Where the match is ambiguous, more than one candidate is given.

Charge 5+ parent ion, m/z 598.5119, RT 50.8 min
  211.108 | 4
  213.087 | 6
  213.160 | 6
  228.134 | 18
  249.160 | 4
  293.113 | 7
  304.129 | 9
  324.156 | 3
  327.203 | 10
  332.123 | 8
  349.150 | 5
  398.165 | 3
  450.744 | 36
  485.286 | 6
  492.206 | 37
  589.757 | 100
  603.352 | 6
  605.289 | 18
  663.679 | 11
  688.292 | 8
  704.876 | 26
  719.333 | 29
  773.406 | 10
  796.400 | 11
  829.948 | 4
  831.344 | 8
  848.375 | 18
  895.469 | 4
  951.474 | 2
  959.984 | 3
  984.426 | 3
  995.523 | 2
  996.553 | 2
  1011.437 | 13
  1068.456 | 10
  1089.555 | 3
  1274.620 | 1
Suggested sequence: VQVLYPDGQAQMIHPKPADFRNPGPGR
Estimated confidence: 90%
Molecular formula: C133H206N40O37S
Precursor error: +1.4 ppm
Share of listed intensity explained: 29%
Bond coverage: 9 of 26
From protein: Integrator complex subunit 4 (Ints4, Q8CIM8)
Residues: 864-890
Observed mass: 2987.523 Da
Order taken from the database: V1-Q2, L4-Y5, P6-Q9, A10-Q11, P15-D19, F20-R27
Identified fragments:
450.744  y(8)++
704.876  y(13)++
773.406  y(14)++
829.948  y(15)++
895.469  y(16)++
663.679  y(18)+++
228.134  b(2)
327.203  b(3)
603.352  b(5)
211.108  b(2)-NH3
398.165  internal-PDGQ

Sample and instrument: Organism of origin: Mus musculus. The sample: material: nuclear extract; extract: GFP-trap immunoprecipitate. Protease: trypsin. These are HCD spectra acquired on Q Exactive HF-X.